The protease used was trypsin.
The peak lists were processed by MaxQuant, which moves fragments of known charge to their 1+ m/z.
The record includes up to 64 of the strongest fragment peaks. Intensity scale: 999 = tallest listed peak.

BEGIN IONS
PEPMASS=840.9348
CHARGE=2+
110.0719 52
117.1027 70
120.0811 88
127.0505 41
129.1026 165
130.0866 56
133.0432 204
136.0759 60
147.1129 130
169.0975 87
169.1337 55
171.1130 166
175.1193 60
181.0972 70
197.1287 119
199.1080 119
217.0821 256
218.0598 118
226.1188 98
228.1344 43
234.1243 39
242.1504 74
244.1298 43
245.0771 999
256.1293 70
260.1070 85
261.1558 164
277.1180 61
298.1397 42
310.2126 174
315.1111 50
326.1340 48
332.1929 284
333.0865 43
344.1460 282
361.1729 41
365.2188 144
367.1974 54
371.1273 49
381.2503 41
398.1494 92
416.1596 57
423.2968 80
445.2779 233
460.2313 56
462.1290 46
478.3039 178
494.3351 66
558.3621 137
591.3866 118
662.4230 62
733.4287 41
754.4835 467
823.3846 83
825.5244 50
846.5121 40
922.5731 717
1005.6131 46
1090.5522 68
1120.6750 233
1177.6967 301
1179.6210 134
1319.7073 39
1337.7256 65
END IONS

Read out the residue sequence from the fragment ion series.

The precursor is at m/z 840.9348, its charge is 2+, and its neutral mass is 1679.855 Da.

Beginning at water plus a proton (19.018), read the y ions from the C-terminus:
y1 147.1129: +128.0951 = K
y2 261.1558: +114.0429 = N
y3 332.1929: +71.0371 = A
y4 445.2779: +113.0850 = L/I
y5 558.3621: +113.0842 = L/I
y7 754.4835: +196.1214 = a gap, perhaps P + V
y8 825.5244: +71.0409 = A
y9 922.5731: +97.0487 = P
y11 1120.6750: +198.1019 = a gap, perhaps P + T
y12 1177.6967: +57.0217 = G
y13 1337.7256: +160.0289 = C(+57.02)
From the final y ion to the whole peptide (MH+): 343.14 = a gap, not read here

b series (read from the N-terminus; start 1.007, a proton):
b2 245.0771: +244.0698 = a gap, perhaps D + E, or M(+15.99) + P
b3 344.1460: +99.0689 = V

These steps get as far as <244.0698>VC[Carbamidomethyl]G<198.1019>PA<196.1214>LLANK, leaving the gaps open. Mass does not tell L from I, so L stands for either.

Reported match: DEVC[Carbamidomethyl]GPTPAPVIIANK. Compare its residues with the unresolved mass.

Gap 244.0698 -> DE (244.070)
Gap 198.1019 -> PT (198.100)
Gap 196.1214 -> PV (196.121)
Its calculated mass is 1679.855 Da, and the precursor gives 1679.855.

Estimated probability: 99%
Fragment ions: 129.1026 = y1-H2O, 130.0866 = y1-NH3, 133.0432 = imm C(cam), 147.1129 = y1, 169.0975 = int. PA, 169.1337 = int. PV-CO, 171.1130 = int. PT-CO, 181.0972 = int. PT-H2O, 197.1287 = int. PV, 199.1080 = int. PT, 217.0821 = a2, 218.0598 = int. C[Carbamidomethyl]G, 244.1298 = y2-NH3, 245.0771 = b2, 256.1293 = int. GPT, 260.1070 = int. VC[Carbamidomethyl], 261.1558 = y2, 310.2126 = int. PVI, 315.1111 = int. C[Carbamidomethyl]GP, 326.1340 = b3-H2O, 332.1929 = y3, 344.1460 = b3, 365.2188 = int. PAPV, 367.1974 = int. PTPA, 381.2503 = int. APVI, 416.1596 = int. C[Carbamidomethyl]GPT, 423.2968 = int. PVII, 445.2779 = y4, 478.3039 = int. PAPVI, 494.3351 = int. PVIIA, 558.3621 = y5, 591.3866 = int. PAPVII, 754.4835 = y7, 825.5244 = y8, 922.5731 = y9, 1005.6131 = y10-H2O, 1120.6750 = y11, 1177.6967 = y12, 1319.7073 = y13-H2O, 1337.7256 = y13